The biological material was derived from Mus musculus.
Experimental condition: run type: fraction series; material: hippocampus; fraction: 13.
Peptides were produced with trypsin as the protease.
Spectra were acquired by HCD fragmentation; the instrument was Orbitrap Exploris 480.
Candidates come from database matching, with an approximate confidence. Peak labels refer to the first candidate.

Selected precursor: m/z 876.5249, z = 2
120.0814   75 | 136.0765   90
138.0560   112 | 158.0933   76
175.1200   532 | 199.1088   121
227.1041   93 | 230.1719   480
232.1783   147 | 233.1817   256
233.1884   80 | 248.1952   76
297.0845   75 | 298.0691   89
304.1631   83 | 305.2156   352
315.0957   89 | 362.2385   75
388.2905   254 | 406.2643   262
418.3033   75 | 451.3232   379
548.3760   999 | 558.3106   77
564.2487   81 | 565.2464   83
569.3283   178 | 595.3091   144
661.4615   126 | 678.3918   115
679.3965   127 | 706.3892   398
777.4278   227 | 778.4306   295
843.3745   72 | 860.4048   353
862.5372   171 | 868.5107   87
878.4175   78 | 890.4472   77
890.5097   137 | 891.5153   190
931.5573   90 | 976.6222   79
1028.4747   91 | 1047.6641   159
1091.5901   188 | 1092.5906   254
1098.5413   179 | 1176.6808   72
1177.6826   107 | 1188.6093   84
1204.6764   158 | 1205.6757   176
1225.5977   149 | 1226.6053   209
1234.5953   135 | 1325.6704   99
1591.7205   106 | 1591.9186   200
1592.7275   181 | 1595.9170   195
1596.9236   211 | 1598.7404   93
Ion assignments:
451.3232 y_1 +K[TMTpro]
548.3760 y_2 +P
661.4615 y_3 +L
862.5372 y_5 +SN
406.2643 b_1 +[TMTpro]-T
569.3283 b_2 +Y
706.3892 b_3 +H
777.4278 b_4 +A
890.5097 b_5 +L
1091.5901 b_7 +SN
1204.6764 b_8 +L
678.3918 a_3
1176.6808 a_8
136.0765 immonium Y
305.2156 whole tag
1092.5906 b_7 13C
1205.6757 b_8 13C
Peptide candidates:
1. [TMTpro]-TYHALSNLPK[TMTpro]	confident, 99%
Monoisotopic mass: 1751.0227 Da | Precursor mass error: +7.2 ppm | Matched intensity: 39% | Bond coverage: 8 of 9 | Protein's organism: Mus musculus | Observed mass: 1751.035 Da